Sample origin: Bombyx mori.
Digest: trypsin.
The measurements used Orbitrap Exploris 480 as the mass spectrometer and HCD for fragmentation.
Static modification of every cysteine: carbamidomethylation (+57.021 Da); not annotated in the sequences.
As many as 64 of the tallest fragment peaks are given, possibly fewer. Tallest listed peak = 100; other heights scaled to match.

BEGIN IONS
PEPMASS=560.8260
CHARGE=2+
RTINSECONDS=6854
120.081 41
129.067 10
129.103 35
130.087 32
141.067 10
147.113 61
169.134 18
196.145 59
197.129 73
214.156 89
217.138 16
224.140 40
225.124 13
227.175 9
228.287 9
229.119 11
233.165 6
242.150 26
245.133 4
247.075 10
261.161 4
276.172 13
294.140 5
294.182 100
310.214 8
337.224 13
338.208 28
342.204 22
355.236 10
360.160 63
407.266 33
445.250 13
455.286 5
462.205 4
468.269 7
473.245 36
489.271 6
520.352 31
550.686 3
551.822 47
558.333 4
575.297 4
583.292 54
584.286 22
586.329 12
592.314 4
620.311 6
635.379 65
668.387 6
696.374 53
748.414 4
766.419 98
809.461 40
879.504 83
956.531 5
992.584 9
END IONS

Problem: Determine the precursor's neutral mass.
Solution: First m/z − 1.00728, then × 2: 1119.637 Da.

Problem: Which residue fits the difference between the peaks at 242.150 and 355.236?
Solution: The difference is 113.086, which corresponds to leucine or isoleucine (L/I), residue mass 113.084.

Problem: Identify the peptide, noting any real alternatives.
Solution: QLLMDLLFK, confident, 99%

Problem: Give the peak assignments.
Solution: 147.113 y1 +K; 294.182 y2 +F; 407.266 y3 +L; 520.352 y4 +L; 635.379 y5 +D; 766.419 y6 +M; 879.504 y7 +L; 992.584 y8 +L; 242.150 b2 +QL; 355.236 b3 +L; 129.103 y1-H2O; 130.087 y1-NH3; 276.172 y2-H2O; 748.414 y6-H2O; 224.140 b2-H2O; 225.124 b2-NH3; 337.224 b3-H2O; 338.208 b3-NH3; 468.269 b4-H2O; 583.292 b5-H2O; 696.374 b6-H2O; 809.461 b7-H2O; 956.531 b8-H2O; 214.156 a2; 551.822 parent-H2O++; 217.138 internal LM-CO; 227.175 internal LL; 229.119 internal DL; 233.165 internal LF-CO; 245.133 internal LM; 247.075 internal MD; 261.161 internal LF; 342.204 internal DLL; 360.160 internal LMD; 473.245 internal LLMD; 489.271 internal DLLF; 120.081 Imm-F

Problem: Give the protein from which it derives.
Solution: Uncharacterized protein (A0A8R2DMM1), residues 209 to 217; the same sequence is also encoded elsewhere (other genes: 6).

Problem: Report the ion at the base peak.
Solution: At m/z 294.182 the ion is y2, which denotes the last 2 residues (FK), charge 1+.

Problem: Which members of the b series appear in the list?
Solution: b2 and b3.

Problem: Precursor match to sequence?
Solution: The theoretical value, m/z 560.8254, yields a relative error of +1.1 ppm.